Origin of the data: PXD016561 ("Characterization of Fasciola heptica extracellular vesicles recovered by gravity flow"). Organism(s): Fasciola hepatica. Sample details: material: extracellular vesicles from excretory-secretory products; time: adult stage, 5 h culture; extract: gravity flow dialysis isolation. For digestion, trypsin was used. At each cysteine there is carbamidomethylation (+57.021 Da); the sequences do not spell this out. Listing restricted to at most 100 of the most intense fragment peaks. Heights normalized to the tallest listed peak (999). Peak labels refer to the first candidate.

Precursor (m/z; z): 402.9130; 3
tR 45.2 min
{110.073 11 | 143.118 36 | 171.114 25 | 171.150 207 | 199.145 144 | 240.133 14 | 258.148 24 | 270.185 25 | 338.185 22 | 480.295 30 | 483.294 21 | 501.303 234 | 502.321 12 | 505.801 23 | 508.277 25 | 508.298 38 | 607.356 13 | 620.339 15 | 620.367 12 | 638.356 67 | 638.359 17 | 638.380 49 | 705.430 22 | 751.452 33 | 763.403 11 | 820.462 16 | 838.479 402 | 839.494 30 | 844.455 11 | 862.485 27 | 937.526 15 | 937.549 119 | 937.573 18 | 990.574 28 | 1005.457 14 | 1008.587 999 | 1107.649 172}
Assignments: 501.303 y5 | 638.359 y6 | 751.452 y7 | 838.479 y8 | 937.549 y9 | 1008.587 y10 | 1107.649 y11 | 199.145 b2 | 270.185 b3 | 483.294 y5-H2O | 620.339 y6-H2O | 820.462 y8-H2O | 990.574 y10-H2O | 171.150 a2 | 143.118 internal VA-CO | 171.114 internal VA | 240.133 internal AVS-H2O | 258.148 internal AVS | 338.185 internal SLH | 110.073 immonium H
Shortlist:
* VVAVSLHPGTVK, probability 99%
Monoisotopic mass: 1205.7132 Da
Matched intensity: 86%
Cleavages seen: 7 of 11
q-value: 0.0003